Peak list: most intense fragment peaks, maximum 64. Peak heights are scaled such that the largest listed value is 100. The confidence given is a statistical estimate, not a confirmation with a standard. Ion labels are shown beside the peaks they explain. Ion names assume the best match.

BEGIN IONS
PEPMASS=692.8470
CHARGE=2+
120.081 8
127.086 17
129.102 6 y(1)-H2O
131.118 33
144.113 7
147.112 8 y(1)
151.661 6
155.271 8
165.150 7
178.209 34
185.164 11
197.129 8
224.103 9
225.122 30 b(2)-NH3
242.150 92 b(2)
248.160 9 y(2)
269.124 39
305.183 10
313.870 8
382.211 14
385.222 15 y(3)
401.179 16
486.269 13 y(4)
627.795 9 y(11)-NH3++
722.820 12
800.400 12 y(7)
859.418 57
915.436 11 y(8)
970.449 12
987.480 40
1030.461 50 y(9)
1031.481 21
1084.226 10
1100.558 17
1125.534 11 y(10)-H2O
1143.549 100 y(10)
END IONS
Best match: LQIDDGAWTHTK (99%)
Elemental formula: C61H93N17O20 | Calculated mass: 1383.6783 Da | Mass error: +0.8 ppm | Intensity explained: 48% | Taxon: Trichoplusia ni

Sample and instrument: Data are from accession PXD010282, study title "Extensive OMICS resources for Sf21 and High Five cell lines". Organisms in this study: Spodoptera frugiperda and Trichoplusia ni. Experimental condition: strain: High Five; material: cells; extract: tryptic peptides, high pH reversed-phase prefractionated; method: MaxQuant Andromeda peak list, HCD FTMS. Protein digestion was performed with trypsin. These are deconvoluted peaks, so an ion of higher charge, the precursor included, can appear at its 1+ m/z.